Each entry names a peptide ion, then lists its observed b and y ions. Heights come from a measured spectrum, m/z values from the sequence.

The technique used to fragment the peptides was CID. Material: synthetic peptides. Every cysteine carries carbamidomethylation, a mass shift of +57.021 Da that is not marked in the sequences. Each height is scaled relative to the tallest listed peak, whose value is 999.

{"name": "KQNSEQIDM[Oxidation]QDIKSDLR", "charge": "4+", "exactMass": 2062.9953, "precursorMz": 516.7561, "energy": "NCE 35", "peaks": [[175.12, 14, "y1"], [186.11, 3, "b3(2+)"], [202.12, 2, "y3(2+)"], [229.62, 9, "b4(2+)"], [257.16, 9, "b2"], [288.20, 74, "y2"], [294.14, 55, "b5(2+)"], [309.68, 15, "y5(2+)"], [325.51, 6, "y8(3+)"], [358.17, 105, "b6(2+)"], [366.22, 61, "y6(2+)"], [371.20, 28, "b3"], [374.53, 7, "y9(3+)"], [403.23, 8, "y3"], [412.87, 117, "y10(3+)"], [414.71, 84, "b7(2+)"], [423.74, 18, "y7(2+)"], [450.56, 127, "y11(3+)"], [458.24, 43, "b4"], [472.23, 45, "b8(2+)"], [487.77, 212, "y8(2+)"], [490.26, 31, "y4"], [493.25, 343, "y12(3+)"], [525.59, 13, "b13(3+)"], [536.26, 14, "y13(3+)"], [545.75, 25, "b9(2+)"], [554.60, 16, "b14(3+)"], [561.28, 110, "y9(2+)"], [565.27, 31, "y14(3+)"], [587.28, 213, "b5"], [592.94, 33, "b15(3+)"], [603.29, 32, "y15(3+)"], [609.77, 15, "b10(2+)"], [618.36, 12, "y5"], [618.80, 999, "y10(2+)"], [630.64, 12, "b16(3+)"], [645.97, 37, "y16(3+)"], [667.29, 48, "b11(2+)"], [675.34, 650, "y11(2+)"], [715.34, 175, "b6"], [723.83, 13, "b12(2+)"], [731.44, 62, "y6"], [739.37, 326, "y12(2+)"], [828.42, 23, "b7"], [831.39, 3, "b14(2+)"], [846.47, 2, "y7"], [847.41, 3, "y14(2+)"], [888.91, 1, "b15(2+)"], [904.43, 5, "y15(2+)"], [943.45, 1, "b8"], [945.45, 1, "b16(2+)"], [968.46, 1, "y16(2+)"], [1090.48, 1, "b9"], [1121.56, 1, "y9"], [1333.57, 1, "b11"]]}

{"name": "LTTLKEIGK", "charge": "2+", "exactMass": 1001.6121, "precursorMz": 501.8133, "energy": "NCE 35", "peaks": [[147.11, 101, "y1"], [204.13, 118, "y2"], [215.14, 247, "b2"], [279.19, 26, "b5(2+)"], [316.19, 57, "b3"], [317.22, 311, "y3"], [344.22, 52, "y6(2+)"], [394.75, 999, "y7(2+)"], [400.25, 99, "b7(2+)"], [429.27, 101, "b4"], [445.27, 611, "y8(2+)"], [446.26, 425, "y4"], [557.37, 88, "b5"], [574.36, 341, "y5"], [686.41, 364, "b6"], [687.44, 447, "y6"], [788.49, 983, "y7"], [799.49, 204, "b7"], [856.51, 312, "b8"], [889.54, 124, "y8"]]}

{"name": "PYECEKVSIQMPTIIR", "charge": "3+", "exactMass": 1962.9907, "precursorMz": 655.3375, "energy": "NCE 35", "peaks": [[201.15, 11, "y3(2+)"], [261.12, 60, "b2"], [288.20, 34, "y2"], [300.20, 66, "y5(2+)"], [365.72, 30, "y6(2+)"], [390.17, 89, "b3"], [401.29, 21, "y3"], [404.17, 9, "b6(2+)"], [429.75, 20, "y7(2+)"], [453.70, 39, "b7(2+)"], [486.29, 44, "y8(2+)"], [497.22, 44, "b8(2+)"], [502.33, 45, "y4"], [529.80, 33, "y9(2+)"], [550.20, 38, "b4"], [553.76, 46, "b9(2+)"], [579.34, 34, "y10(2+)"], [599.39, 999, "y5"], [617.79, 125, "b10(2+)"], [643.39, 93, "y11(2+)"], [679.24, 84, "b5"], [683.31, 118, "b11(2+)"], [730.43, 284, "y6"], [782.36, 8, "b13(2+)"], [787.92, 153, "y13(2+)"], [807.33, 51, "b6"], [838.90, 8, "b14(2+)"], [852.44, 463, "y14(2+)"], [858.49, 190, "y7"], [895.45, 11, "b15(2+)"], [906.40, 59, "b7"], [933.98, 153, "y15(2+)"], [971.57, 23, "y8"], [993.43, 39, "b8"], [1058.60, 37, "y9"], [1106.52, 45, "b9"], [1157.67, 11, "y10"], [1234.58, 19, "b10"], [1285.77, 5, "y11"], [1365.62, 21, "b11"], [1574.84, 1, "y13"]]}